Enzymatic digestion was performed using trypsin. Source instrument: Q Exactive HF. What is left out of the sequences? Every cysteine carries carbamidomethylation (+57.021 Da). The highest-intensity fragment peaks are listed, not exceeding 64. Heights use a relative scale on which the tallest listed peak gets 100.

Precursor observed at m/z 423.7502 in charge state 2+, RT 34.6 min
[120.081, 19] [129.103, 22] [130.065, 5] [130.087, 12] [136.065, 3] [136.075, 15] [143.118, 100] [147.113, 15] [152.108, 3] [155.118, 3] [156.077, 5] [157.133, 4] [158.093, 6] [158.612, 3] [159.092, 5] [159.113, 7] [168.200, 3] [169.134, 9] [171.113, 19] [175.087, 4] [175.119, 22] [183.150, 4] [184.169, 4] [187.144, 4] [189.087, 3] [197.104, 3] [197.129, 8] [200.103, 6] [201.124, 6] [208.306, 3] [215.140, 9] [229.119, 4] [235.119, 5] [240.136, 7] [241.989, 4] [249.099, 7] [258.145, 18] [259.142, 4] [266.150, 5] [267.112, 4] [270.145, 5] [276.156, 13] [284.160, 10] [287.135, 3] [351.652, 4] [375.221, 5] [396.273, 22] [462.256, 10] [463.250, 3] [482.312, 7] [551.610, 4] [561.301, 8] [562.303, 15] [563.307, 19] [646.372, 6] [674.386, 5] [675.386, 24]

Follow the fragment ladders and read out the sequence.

Precursor m/z 423.7502, charge 2+, neutral mass 845.486 Da.

Reading from the C-terminal end, the y series starts at water plus a proton (19.018):
y1 147.113: +128.095 = K
y2 276.156: +129.043 = E
y3 375.221: +99.065 = V
y4 462.256: +87.035 = S
y5 563.307: +101.051 = T
From: last y ion; to: whole peptide (MH+); difference: 283.19 = a gap (residues unknown)

That gives [283.19 Da]TSVEK; these steps do not settle the rest.

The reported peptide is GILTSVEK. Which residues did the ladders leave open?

283.19 Da is GIL, whose residues add up to 283.190.
Peptide mass: 845.486 Da (calculated).

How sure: very high
Fragment matches: a2+ (143.118) | y1-H2O+ (129.103) | y5+ (563.307) | b2+ (171.113) | y2-H2O+ (258.145) | y1+ (147.113) | y2+ (276.156) | y1-NH3+ (130.087) | y4+ (462.256) | y3+ (375.221)